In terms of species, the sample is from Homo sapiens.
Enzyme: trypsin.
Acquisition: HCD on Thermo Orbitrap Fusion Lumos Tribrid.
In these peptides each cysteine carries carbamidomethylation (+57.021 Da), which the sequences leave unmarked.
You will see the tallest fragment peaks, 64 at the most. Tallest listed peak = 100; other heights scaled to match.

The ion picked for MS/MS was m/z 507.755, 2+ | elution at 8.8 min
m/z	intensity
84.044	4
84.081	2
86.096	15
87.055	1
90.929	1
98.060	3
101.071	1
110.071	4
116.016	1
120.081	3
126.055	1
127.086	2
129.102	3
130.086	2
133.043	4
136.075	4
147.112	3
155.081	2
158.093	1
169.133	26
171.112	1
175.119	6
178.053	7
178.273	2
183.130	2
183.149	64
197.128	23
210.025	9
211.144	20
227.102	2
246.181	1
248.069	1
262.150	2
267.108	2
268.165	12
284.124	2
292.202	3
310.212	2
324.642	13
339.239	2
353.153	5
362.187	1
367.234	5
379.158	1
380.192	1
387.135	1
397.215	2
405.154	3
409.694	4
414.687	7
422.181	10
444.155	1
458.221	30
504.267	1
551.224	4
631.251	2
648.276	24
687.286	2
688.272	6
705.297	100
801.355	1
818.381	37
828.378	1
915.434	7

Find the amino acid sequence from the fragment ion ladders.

Precursor record: m/z 507.755 | charge 2+ | neutral mass 1013.495 Da.

The y series is read from the C-terminus and starts from water plus a proton (19.018):
y1 175.119: +156.101 = R
y2 262.150: +87.031 = S
y3 422.181: +160.031 = C(+57.02)
y4 551.224: +129.043 = E
y5 648.276: +97.052 = P
y6 705.297: +57.021 = G
y7 818.381: +113.084 = L/I
y8 915.434: +97.053 = P
From the final y ion to the whole peptide (MH+): 99.07 = V

Starting from a proton (1.007), the b series reads from the N-terminus:
b2 197.128: +196.121 = perhaps P + V (order unknown)
b3 310.212: +113.084 = L/I
b4 367.234: +57.022 = G

Matched peptide: VPLGPECSR. Calculated mass: 1013.496 Da. Caveat: nothing in these steps tells L from I.

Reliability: 99%
Ions assigned: 84.044 = imm. E-H2O; 86.096 = imm. L/I; 127.086 = internal-GP-CO; 133.043 = imm. C(cam); 155.081 = internal-GP; 158.093 = y1-NH3; 169.133 = a2; 171.112 = internal-LG; 175.119 = y1; 183.149 = internal-PL-CO; 197.128 = b2; 211.144 = internal-PL; 227.102 = internal-PE; 248.069 = internal-CS; 262.150 = y2; 267.108 = y4-H2O 2+; 268.165 = internal-PLG; 284.124 = internal-GPE; 292.202 = b3-H2O; 310.212 = b3; 324.642 = y5 2+; 339.239 = a4; 353.153 = y6 2+; 367.234 = b4; 387.135 = internal-PEC; 405.154 = y3-NH3; 409.694 = y7 2+; 422.181 = y3; 444.155 = internal-GPEC; 458.221 = y8 2+; 551.224 = y4; 631.251 = y5-NH3; 648.276 = y5; 687.286 = y6-H2O; 688.272 = y6-NH3; 705.297 = y6; 801.355 = y7-NH3; 818.381 = y7; 915.434 = y8